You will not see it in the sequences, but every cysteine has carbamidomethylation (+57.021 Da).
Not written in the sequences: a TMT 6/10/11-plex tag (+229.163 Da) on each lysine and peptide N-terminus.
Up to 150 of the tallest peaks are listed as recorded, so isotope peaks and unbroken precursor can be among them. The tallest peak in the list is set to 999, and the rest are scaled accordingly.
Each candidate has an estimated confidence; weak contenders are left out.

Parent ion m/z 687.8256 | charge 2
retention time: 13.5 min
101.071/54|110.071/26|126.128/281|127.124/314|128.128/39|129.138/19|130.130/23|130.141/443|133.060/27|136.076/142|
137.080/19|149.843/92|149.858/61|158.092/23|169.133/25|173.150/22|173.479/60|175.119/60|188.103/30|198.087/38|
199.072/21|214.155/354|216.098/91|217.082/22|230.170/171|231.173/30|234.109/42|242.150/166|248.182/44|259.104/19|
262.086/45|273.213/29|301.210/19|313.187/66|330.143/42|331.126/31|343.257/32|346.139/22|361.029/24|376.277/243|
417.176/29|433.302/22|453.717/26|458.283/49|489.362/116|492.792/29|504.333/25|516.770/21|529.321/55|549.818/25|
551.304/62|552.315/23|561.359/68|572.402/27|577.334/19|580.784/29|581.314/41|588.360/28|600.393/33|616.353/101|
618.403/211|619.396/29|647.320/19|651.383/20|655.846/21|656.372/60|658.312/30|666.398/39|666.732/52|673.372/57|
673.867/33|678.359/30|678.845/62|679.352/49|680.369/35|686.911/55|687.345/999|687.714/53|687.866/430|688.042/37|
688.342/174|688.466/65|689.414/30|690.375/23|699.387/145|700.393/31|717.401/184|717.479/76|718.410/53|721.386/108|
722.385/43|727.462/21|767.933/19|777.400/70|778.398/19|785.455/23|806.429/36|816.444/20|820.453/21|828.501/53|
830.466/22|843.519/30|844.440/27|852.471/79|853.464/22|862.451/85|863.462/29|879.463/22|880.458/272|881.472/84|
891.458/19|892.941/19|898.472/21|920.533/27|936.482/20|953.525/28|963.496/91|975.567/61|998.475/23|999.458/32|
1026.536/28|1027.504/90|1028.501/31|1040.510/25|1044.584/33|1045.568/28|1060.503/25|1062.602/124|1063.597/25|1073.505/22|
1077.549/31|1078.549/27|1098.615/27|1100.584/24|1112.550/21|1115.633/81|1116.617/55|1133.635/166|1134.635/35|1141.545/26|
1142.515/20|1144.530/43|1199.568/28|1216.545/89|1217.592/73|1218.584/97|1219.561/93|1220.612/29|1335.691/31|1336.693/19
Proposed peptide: IDASTYM(ox)NTN
Match confidence: 99%
Mods: oxidation on M7 | Precursor mass error: +2.2 ppm | Matched intensity: 31% | Cleavages seen: 9 of 9 | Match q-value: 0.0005 | Protein: RNA helicase (CHLRE_17g719000v5, A8JIJ1) | Position in protein: 426-435
Fragment annotation: 126.128 -> reporter ion; 127.124 -> reporter ion; 128.128 -> reporter ion; 129.138 -> reporter ion; 130.130 -> reporter ion; 130.141 -> reporter ion; 133.060 -> y1; 136.076 -> Imm-Y; 137.080 -> Imm-Y M+1; 216.098 -> y2-H2O; 217.082 -> y2-NH3; 230.170 -> tag ion; 231.173 -> tag ion M+1; 234.109 -> y2; 330.143 -> y3-H2O; 331.126 -> y3-NH3; 343.257 -> b1; 458.283 -> b2; 529.321 -> b3; 588.360 -> a4; 616.353 -> b4; 699.387 -> b5-H2O; 700.393 -> b5-H2O M+1; 717.401 -> b5; 718.410 -> b5 M+1; 852.471 -> a6; 862.451 -> b6-H2O; 863.462 -> b6-H2O M+1; 880.458 -> b6; 963.496 -> b7-CH4SO; 1027.504 -> b7; 1028.501 -> b7 M+1; 1077.549 -> b8-CH4SO; 1078.549 -> b8-CH4SO M+1; 1141.545 -> b8

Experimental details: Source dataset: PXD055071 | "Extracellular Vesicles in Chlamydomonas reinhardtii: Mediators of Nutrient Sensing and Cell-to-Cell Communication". Taxon: Chlamydomonas reinhardtii. Experimental condition: material: extracellular vesicles from culture medium. Proteins were digested with trypsin. Instrument: Orbitrap Fusion (fragmentation by HCD).